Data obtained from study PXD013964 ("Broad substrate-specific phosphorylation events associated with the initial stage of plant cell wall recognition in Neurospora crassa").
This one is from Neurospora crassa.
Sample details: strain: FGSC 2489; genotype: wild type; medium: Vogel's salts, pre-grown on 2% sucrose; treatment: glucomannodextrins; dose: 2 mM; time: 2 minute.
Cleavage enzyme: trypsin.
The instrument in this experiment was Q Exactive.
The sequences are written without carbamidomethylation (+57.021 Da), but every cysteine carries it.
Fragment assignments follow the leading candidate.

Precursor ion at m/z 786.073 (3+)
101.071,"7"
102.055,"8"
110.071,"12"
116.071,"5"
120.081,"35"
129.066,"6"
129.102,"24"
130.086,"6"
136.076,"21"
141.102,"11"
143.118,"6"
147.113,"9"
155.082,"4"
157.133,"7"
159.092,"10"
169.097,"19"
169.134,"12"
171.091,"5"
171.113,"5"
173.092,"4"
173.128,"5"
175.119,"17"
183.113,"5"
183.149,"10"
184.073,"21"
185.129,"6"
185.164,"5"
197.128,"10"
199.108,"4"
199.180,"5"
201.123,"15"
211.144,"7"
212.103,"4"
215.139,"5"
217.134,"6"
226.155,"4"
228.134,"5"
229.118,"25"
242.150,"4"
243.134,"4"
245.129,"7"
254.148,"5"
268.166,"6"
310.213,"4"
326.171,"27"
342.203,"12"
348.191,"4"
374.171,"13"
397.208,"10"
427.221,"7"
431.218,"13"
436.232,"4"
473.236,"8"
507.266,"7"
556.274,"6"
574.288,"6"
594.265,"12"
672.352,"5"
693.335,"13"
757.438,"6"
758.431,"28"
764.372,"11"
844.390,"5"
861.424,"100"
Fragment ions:
175.12 y1
594.27 y5
693.34 y6
764.37 y7
861.42 y8
431.22 y8++
672.35 y19+++
229.12 b2
342.20 b3
201.12 a2
268.17 PAV internal
326.17 PLD internal
374.17 PFE internal
397.21 PLDA internal
427.22 EVTP internal
473.24 PFEV internal
574.29 PFEVT internal
102.06 E immonium
120.08 F immonium
Suggested sequence: VEIAPFEVTPLDAIPAVCSTAR [fairly high, 90%]
PTMs: only the fixed ones; Formula: C105H170N26O33S; Calculated monoisotopic mass: 2355.2144 Da; Bonds covered: 7 of 21; Protein match: Beta-apo-4'-carotenal oxygenase (ylo-1, Q1K615); Protein positions: 6-27; Residues whose order the peaks leave open: V1-E2, A4-I14, C18-A21